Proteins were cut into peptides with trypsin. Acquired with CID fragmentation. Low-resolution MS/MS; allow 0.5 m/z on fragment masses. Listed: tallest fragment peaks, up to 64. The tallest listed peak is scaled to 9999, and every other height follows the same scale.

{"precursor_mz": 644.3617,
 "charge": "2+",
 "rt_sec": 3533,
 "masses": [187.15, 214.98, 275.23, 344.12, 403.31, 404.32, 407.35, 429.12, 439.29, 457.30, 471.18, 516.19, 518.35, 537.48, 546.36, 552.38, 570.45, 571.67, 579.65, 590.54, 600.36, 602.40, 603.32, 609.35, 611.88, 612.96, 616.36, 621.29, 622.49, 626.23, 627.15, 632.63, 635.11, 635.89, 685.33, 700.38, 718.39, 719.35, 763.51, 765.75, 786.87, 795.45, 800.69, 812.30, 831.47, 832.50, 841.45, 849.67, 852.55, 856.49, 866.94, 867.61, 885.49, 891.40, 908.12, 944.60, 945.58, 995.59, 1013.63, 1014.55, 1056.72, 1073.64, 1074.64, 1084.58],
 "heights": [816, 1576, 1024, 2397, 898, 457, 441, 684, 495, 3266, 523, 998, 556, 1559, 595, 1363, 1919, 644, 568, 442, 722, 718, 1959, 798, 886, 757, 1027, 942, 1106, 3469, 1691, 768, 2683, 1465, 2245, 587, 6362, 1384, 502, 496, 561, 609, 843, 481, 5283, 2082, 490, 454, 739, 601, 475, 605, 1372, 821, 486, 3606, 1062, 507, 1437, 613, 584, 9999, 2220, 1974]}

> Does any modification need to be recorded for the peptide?
Negative.

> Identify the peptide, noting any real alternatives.
1. TIEIIDSLQAGK 99%

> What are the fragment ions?
187.15,a2 or y2-NH3
275.23,y3
344.12,b3
403.31,y4
439.29,b4-H2O
457.30,b4
516.19,y5
537.48,y10++
552.38,b5-H2O
570.45,b5
603.32,y6
685.33,b6
700.38,y7-H2O
718.39,y7
719.35,y7 isotope
831.47,y8
832.50,y8 isotope
867.61,b8-H2O
885.49,b8
944.60,y9
945.58,y9 isotope
995.59,b9-H2O
1013.63,b9
1014.55,b9 isotope
1073.64,y10
1074.64,y10 isotope
1084.58,b10